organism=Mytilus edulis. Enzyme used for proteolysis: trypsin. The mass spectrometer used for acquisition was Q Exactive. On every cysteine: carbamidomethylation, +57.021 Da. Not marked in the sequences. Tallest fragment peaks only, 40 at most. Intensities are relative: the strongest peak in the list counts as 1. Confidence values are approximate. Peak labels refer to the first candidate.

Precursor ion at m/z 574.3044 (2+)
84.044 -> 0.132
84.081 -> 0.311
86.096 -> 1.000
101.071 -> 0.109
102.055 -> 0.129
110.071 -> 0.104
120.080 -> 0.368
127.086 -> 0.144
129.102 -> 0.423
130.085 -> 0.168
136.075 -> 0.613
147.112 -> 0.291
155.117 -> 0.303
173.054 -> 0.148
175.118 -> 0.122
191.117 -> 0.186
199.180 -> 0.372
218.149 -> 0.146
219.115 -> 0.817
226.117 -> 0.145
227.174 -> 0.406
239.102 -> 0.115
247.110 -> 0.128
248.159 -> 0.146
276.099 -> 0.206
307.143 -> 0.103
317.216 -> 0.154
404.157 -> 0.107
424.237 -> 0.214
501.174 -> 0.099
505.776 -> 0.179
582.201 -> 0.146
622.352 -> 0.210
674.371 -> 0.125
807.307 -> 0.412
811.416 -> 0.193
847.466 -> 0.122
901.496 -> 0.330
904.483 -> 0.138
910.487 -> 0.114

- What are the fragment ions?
  y1+ +K	147.112
y2+ +A	218.149
y3+ +V	317.216
y6+ +EEV	674.371
y9+ +GGI	901.496
b2+ +M[+15.9949]V	247.110
y1-H2O+	129.102
y1-NH3+	130.085
a2+	219.115
E-H2O immonium	84.044
K-NH3 immonium	84.081
L/I immonium	86.096
E immonium	102.055

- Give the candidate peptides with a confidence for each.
  M[+15.9949]VGGIEEVVAK
Conf.: 99%

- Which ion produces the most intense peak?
  The ion observed at m/z 86.096 is L/I immonium. It represents the immonium ion of leucine or isoleucine.

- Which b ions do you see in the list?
  b2.